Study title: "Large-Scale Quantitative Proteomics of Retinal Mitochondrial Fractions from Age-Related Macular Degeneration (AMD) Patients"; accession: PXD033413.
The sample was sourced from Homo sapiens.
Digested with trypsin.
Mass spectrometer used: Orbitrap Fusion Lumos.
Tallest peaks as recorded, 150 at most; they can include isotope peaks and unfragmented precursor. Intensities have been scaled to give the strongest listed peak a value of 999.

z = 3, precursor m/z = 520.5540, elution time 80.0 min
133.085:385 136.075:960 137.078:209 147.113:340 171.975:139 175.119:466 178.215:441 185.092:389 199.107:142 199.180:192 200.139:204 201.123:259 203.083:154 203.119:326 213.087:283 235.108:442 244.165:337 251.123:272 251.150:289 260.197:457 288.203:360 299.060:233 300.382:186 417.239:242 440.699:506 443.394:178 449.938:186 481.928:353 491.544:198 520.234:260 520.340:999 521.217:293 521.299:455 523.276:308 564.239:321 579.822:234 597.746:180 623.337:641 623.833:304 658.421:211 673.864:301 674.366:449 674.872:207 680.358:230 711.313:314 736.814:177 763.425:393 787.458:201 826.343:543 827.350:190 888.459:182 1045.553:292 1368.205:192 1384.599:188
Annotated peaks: 147.11 -> y1+; 244.17 -> y2+; 736.81 -> y12++; 491.54 -> y12+++; 185.09 -> b2+
Matches:
* SPPEEPPDFC(cam)C(cam)PK (probable, 90%)
Modifications: carbamidomethylation on C10 and carbamidomethylation on C11
Elemental formula: C67H98N16O23S2
Theoretical neutral mass: 1558.6432 Da
Precursor mass error: -2.0 ppm
Bonds covered: 4 of 12
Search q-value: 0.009
Protein match: NF-kappa-B essential modulator (IKBKG, Q9Y6K9)
Location: 387-399
Protein's organism: Homo sapiens